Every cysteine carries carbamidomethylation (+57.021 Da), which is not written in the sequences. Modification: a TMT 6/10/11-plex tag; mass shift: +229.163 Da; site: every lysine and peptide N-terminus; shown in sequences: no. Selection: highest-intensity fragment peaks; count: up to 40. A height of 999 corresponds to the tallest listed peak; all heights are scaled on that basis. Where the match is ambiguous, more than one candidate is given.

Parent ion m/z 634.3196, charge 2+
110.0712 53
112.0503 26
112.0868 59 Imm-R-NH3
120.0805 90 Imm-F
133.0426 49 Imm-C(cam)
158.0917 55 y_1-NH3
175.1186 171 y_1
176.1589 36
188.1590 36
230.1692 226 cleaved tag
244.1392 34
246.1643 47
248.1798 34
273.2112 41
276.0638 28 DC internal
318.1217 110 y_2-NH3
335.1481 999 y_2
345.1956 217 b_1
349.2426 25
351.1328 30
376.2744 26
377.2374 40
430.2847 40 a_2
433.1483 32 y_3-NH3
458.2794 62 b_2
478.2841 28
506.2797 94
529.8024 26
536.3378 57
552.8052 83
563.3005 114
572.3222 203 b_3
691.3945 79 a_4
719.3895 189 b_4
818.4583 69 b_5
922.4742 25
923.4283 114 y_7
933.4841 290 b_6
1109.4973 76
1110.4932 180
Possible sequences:
1. DLNFVDCR - 99%
Modified residues: only the fixed ones
Matched intensity: 74%
Backbone bonds with an ion: 7 of 7
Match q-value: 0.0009
Taxon: Nematostella vectensis
Precursor neutral mass: 1266.625 Da

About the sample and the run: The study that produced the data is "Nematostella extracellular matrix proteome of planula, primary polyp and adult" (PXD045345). The sample was taken from Nematostella vectensis. Conditions of this sample: material: decellularized mesoglea (extracellular matrix). The protease here was trypsin. For these measurements the instrument was Q Exactive.